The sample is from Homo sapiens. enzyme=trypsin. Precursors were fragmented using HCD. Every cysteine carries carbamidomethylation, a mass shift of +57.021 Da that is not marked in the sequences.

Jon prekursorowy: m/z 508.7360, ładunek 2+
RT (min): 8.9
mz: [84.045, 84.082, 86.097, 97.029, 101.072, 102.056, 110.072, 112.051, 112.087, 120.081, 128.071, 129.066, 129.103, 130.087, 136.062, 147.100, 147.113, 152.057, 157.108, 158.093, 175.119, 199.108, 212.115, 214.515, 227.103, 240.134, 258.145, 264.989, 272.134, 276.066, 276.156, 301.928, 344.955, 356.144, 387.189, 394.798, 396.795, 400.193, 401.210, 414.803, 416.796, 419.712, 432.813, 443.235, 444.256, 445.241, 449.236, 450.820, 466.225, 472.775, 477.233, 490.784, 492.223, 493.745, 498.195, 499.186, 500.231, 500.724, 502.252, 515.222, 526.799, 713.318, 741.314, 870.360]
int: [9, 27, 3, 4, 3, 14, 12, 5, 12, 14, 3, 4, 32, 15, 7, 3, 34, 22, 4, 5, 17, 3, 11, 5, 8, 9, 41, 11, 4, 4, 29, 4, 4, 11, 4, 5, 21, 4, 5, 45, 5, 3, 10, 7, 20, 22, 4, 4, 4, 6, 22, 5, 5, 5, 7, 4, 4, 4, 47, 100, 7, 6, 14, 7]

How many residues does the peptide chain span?
Peptide length = 9 residues.

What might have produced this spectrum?
REGGDPEEK
Probability correct: 98%
Also possible: -

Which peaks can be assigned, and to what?
y1 147.113, y2 276.156, y4 502.252, b4 400.193, b5 515.222, b7 741.314, b8 870.360, y1-H2O 129.103, y1-NH3 130.087, y2-H2O 258.145, y3-H2O 387.189, y7-H2O 713.318, b5-NH3 498.195, internal-PEE 356.144, Imm-E-H2O 84.045, Imm-K-NH3 84.082, Imm-E 102.056, Imm-R-NH3 112.087

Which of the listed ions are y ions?
y1, y2 and y4.

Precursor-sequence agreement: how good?
The expected m/z is 508.7358, making the error +0.4 ppm.

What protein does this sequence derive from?
Multiple myeloma tumor-associated protein 2 (MMTAG2, Q9BU76), residues 105 to 113.